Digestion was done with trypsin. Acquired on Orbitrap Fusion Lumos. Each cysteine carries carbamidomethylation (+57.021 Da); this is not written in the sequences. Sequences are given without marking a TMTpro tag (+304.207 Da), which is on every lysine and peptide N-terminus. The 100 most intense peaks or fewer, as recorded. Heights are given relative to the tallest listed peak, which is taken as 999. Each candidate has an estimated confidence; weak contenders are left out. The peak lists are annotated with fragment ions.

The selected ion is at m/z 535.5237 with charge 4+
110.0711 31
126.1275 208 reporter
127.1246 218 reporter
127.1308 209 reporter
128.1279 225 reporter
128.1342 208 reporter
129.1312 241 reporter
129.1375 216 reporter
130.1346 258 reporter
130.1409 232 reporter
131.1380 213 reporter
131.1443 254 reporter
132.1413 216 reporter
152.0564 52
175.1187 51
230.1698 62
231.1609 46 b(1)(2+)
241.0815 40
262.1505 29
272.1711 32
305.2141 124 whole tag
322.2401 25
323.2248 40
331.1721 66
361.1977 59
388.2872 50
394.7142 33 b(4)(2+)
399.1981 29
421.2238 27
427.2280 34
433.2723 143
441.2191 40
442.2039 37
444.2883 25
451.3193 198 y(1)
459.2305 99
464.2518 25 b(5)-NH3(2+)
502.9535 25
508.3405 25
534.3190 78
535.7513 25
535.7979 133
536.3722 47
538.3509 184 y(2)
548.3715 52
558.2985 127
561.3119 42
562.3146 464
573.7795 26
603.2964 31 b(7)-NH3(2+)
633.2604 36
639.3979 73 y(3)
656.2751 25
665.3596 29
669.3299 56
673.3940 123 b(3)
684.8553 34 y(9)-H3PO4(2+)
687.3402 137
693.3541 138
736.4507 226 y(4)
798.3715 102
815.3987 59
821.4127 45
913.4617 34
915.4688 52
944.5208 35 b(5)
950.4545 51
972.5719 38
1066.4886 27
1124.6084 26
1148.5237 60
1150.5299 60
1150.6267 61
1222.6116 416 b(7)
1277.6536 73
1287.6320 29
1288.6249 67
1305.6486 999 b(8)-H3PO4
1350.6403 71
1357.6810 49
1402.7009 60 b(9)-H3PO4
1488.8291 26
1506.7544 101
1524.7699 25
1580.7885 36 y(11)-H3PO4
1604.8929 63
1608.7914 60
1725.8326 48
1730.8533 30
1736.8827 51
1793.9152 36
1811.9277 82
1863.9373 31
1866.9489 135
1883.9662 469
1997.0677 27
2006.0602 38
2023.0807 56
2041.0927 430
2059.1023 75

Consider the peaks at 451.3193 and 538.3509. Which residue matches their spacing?
Gap of 87.0316 observed, consistent with residue mass 87.0320 for serine (S).

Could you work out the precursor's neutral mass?
2138.066 Da, obtained as 4 × (m/z − 1.00728).

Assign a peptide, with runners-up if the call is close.
- RPDDRYDT[+79.9663]PTSK [99%]

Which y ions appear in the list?
y1, y2, y3 and y4.

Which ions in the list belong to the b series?
b1, b3, b4, b5 and b7.

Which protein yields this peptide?
Histone-lysine N-methyltransferase SETD2 (Setd2, E9Q5F9), residues 2067 to 2078.

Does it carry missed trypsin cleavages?
No cut occurred after R5, so the count is 1.